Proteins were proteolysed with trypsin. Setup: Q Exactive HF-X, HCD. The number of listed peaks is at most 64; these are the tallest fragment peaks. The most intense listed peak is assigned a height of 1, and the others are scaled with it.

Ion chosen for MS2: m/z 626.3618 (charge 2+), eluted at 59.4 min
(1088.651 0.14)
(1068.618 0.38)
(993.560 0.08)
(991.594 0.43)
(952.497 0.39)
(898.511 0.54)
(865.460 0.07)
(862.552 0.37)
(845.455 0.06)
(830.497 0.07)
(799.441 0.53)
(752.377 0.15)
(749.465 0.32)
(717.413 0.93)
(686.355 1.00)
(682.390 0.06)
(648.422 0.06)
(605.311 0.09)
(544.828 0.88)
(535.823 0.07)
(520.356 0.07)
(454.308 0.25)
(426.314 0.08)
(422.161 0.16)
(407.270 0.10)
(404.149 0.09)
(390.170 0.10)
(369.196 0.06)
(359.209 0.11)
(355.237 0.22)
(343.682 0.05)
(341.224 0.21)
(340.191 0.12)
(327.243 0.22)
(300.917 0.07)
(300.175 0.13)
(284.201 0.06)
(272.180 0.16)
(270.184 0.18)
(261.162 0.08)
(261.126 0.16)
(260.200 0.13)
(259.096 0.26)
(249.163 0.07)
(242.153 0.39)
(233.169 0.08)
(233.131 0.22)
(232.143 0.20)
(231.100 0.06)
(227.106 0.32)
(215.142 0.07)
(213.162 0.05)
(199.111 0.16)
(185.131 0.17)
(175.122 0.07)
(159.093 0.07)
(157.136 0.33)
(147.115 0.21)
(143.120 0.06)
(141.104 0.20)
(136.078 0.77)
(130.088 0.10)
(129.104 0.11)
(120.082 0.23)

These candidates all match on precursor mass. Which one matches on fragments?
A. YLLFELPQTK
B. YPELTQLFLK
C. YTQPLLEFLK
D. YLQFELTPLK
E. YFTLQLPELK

Option B: YPELTQLFLK. Looking at matched b and y ions, we get 3 for A, 12 for B, 6 for C, 4 for D and 4 for E.

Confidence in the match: 99%
Fragment matches: 147.115 y1 +K; 260.200 y2 +L; 407.270 y3 +F; 520.356 y4 +L; 648.422 y5 +Q; 749.465 y6 +T; 862.552 y7 +L; 991.594 y8 +E; 1088.651 y9 +P; 544.828 y9++; 261.126 b2 +YP; 390.170 b3 +E; 845.455 b7; 129.104 y1-H2O; 130.088 y1-NH3; 535.823 y9-H2O++; 233.131 a2; 340.191 int PEL; 682.390 int PELTQL; 120.082 Imm-F; 136.078 Imm-Y
Apparently also in the isolation window: AIGLVIPELDGR/2 at m/z 626.88, with 175.122 y1; 185.131 b2; 232.143 y2; 242.153 b3; 355.237 b4; 454.308 b5; 686.355 y6; 799.441 y7; 898.511 y8; 1068.618 y10